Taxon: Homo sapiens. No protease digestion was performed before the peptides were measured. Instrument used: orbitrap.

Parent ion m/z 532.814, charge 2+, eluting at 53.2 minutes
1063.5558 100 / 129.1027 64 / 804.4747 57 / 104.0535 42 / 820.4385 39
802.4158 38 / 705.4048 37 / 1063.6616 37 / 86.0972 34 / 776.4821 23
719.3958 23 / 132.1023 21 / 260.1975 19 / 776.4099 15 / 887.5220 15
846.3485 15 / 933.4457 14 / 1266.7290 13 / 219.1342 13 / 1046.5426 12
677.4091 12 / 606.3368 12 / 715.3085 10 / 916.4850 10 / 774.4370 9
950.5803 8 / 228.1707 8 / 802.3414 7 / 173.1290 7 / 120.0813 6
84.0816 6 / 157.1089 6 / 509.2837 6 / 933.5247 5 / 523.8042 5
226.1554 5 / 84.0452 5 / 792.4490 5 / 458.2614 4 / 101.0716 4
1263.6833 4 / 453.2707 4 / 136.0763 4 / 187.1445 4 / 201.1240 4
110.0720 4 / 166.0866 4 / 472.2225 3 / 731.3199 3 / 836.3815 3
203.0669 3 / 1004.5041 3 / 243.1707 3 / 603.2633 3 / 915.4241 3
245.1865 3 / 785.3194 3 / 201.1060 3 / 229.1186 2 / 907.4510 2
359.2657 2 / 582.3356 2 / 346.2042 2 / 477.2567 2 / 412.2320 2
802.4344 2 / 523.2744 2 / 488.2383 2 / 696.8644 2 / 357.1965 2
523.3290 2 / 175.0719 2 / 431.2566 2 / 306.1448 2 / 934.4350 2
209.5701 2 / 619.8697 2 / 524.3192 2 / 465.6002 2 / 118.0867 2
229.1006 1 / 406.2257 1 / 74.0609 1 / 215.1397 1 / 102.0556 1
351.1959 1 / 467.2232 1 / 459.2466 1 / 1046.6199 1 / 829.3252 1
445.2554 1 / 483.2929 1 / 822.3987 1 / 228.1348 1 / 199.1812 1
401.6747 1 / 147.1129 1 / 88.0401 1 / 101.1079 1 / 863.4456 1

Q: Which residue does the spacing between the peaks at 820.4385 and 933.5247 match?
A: The residue mass of leucine or isoleucine (L/I) is 113.0841, which matches the gap of 113.0862.

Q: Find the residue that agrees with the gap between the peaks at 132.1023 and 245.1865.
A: A gap of 113.0842 fits leucine or isoleucine (L/I), residue mass 113.0841.

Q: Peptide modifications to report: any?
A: No, none.

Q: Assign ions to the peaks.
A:
132.1023 y1 +L
245.1865 y2 +I
483.2929 y4 +HT
582.3356 b5
719.3958 b6 +H
820.4385 b7 +T
933.5247 b8 +I
351.1959 b6-H2O++
802.4344 b7-H2O
458.2614 b8-H2O++
792.4490 a7
523.8042 precursor-H2O++
74.0609 T immonium
84.0452 Q-NH3 immonium
86.0972 L/I immonium
101.0716 Q immonium
110.0720 H immonium

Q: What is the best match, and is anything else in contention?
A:
- RPQLSHTIL, 0.90
Probably mixed in: MPKMDQDSL/2 at m/z 532.74, with y2 219.1342, b2 229.1006, b3 357.1965, b4 488.2383, b5 603.2633, b6 731.3199, y7 836.3815, b7 846.3485